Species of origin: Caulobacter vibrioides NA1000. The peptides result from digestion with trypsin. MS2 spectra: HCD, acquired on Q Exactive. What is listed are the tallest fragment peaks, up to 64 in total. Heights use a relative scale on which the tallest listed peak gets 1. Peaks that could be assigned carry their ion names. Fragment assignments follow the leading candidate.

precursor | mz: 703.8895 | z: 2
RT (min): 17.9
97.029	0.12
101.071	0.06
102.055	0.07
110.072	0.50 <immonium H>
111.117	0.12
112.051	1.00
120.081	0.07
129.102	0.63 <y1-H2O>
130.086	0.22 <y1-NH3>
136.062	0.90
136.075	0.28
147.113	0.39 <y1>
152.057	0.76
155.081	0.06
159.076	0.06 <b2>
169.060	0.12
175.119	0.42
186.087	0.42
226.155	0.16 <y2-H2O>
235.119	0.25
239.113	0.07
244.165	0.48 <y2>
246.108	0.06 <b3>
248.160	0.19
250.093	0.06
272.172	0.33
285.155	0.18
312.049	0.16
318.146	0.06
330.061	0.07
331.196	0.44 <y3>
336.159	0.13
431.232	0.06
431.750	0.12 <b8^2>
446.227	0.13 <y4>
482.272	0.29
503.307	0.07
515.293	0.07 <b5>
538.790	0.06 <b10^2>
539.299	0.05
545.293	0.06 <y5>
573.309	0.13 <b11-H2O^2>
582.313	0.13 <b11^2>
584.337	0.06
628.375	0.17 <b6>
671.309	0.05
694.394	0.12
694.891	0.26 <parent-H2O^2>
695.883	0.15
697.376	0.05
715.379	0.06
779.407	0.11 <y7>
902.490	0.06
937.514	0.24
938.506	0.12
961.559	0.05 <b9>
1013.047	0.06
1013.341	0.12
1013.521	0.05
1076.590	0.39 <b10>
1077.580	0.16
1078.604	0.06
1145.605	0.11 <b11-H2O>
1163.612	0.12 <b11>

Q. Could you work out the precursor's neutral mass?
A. 1405.764 Da. Working: subtract the proton mass 1.00728 from the m/z, then multiply by 2.

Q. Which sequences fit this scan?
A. SASIRIPHVDSPK
Certainty: 0.99
Not ruled out: nothing close

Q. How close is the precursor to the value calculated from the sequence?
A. Calculated m/z 703.8912 implies an error of -2.4 ppm.

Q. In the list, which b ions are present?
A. b2, b3, b5, b6, b8, b9, b10 and b11.